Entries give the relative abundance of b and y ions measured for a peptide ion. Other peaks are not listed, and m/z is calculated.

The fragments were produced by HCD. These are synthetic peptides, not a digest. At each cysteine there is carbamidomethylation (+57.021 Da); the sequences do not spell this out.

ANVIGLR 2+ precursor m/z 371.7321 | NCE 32
175.119 420 = y1;
186.087 900 = b2;
288.203 20 = y2;
345.224 980 = y3;
458.309 1000 = y4;
557.377 570 = y5;
671.420 100 = y6

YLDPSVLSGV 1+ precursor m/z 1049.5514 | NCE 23
375.224 30 = y4;
392.182 50 = b3;
474.292 20 = y5;
576.266 60 = b5;
658.377 800 = y7;
675.335 770 = b6;
773.404 290 = y8;
788.419 1000 = b7;
875.451 620 = b8;
932.472 310 = b9

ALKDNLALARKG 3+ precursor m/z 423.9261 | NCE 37
185.128 110 = b2;
204.134 90 = y2;
216.140 10 = y4++;
272.682 60 = y5++;
308.200 20 = y6++;
313.223 20 = b3;
360.235 60 = y3;
428.250 80 = b4;
431.272 570 = y4;
479.277 20 = y9++;
542.293 370 = b5;
544.357 1000 = y5;
615.394 560 = y6;
655.377 120 = b6;
726.414 20 = b7;
728.478 60 = y7;
842.521 70 = y8;
957.548 100 = y9

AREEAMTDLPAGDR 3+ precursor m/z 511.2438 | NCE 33
175.119 120 = y1;
258.132 420 = y5++;
314.674 20 = y6++;
347.167 90 = y3;
372.188 20 = y7++;
395.182 20 = b7++;
418.204 220 = y4;
452.695 20 = b8++;
486.231 60 = b4;
515.257 1000 = y5;
557.268 190 = b5;
593.282 10 = b11++;
628.341 70 = y6;
688.308 150 = b6;
743.368 60 = y7;
789.356 20 = b7;
844.416 30 = y8;
904.383 620 = b8;
1017.467 70 = b9

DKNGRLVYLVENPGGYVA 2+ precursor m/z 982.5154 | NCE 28
189.123 77 = y2;
563.282 1000 = y6;
644.356 77 = b11++;
677.325 154 = y7;
684.379 77 = b6;
701.378 192 = b12++;
749.904 38 = b13++;
778.415 192 = b14++;
783.447 231 = b7;
806.368 77 = y8;
806.926 346 = b15++;
888.457 731 = b16++;
925.002 77 = y17++;
937.992 577 = b17++;
946.510 269 = b8;
1018.520 77 = y10;
1059.595 269 = b9;
1158.663 385 = b10;
1287.706 385 = b11;
1401.749 769 = b12;
1612.844 38 = b15

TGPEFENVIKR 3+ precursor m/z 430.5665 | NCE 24
159.076 244 = b2;
175.119 73 = y1;
303.214 73 = y2;
315.208 49 = y5++;
379.730 49 = y6++;
416.298 171 = y3;
453.264 366 = y7++;
515.366 49 = y4;
517.785 342 = y8++;
566.311 1000 = y9++;
594.822 585 = y10++;
629.409 73 = y5;
758.452 49 = y6;
905.520 98 = y7;
1034.563 49 = y8